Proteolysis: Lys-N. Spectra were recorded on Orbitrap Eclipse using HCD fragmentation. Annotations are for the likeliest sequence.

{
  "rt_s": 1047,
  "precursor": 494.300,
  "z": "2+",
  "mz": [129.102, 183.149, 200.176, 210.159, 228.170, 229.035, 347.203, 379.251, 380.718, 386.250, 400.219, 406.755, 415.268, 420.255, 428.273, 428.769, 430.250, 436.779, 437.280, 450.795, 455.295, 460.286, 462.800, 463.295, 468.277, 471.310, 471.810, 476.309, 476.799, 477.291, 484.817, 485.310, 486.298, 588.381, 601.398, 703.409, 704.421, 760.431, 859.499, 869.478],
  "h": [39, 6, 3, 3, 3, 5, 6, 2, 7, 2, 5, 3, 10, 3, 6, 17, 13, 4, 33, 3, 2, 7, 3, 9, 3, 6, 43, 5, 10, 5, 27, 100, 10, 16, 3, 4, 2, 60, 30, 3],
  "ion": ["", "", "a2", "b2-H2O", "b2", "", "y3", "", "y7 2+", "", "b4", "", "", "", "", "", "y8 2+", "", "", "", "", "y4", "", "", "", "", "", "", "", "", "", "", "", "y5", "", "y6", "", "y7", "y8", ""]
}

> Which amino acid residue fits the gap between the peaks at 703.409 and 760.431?
A residue mass of 57.021, that of glycine (G), matches the observed gap of 57.022.

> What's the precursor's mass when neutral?
Using (m/z − 1.00728) × 2, the mass is 986.585 Da.

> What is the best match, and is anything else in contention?
KVGDKIATR (prob. 99%)

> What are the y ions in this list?
y3, y4, y5, y6, y7 and y8.